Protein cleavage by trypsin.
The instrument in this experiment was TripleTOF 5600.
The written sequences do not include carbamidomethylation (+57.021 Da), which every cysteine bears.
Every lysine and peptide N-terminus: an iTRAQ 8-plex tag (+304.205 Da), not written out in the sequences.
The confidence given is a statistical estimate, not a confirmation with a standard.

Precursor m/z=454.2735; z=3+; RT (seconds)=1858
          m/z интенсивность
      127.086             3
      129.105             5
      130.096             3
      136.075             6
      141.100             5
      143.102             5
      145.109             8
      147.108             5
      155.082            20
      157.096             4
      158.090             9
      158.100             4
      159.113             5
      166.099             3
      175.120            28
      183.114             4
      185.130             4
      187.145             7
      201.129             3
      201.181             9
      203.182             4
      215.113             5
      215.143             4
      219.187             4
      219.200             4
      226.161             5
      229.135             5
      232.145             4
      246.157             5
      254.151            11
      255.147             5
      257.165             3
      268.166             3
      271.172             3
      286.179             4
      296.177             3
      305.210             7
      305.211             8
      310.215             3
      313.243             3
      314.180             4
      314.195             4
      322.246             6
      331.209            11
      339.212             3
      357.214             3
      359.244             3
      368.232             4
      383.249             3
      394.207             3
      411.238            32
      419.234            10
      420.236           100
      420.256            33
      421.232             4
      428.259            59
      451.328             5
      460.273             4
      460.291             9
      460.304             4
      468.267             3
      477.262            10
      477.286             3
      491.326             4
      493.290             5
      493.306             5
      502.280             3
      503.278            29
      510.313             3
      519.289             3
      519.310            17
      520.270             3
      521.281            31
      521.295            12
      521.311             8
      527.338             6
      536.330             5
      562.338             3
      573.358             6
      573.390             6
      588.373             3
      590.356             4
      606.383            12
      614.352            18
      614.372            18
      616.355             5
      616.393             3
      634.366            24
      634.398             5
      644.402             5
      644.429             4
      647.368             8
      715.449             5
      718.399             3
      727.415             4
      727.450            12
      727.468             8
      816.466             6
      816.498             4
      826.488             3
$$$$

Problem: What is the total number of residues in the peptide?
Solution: 10 amino acid residues.

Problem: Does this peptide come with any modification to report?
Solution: Modifications to report: none.

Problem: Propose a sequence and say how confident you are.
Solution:
  DTLLSVPGVR [confident]

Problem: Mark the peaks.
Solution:
int(PG-CO): 127.086
int(PG): 155.082
int(GV): 157.096
y1-NH3+: 158.090
y1+: 175.120
int(VPG): 254.151
y2-NH3+: 257.165
intact tag: 305.211
y3-NH3+: 314.180
y3+: 331.209
y4-NH3+: 411.238
b1+: 420.236
y4+: 428.259
a2+: 493.290
b2-H2O+: 503.278
y5-NH3+: 510.313
b2+: 521.281
y5+: 527.338
a3+: 606.383
y6+: 614.352
b3-H2O+: 616.355
b3+: 634.366
y7+: 727.450
b5-H2O+: 816.466

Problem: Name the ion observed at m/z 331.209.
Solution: m/z 331.209 is identified as y3+, representing the last 3 residues (GVR), charge 1+.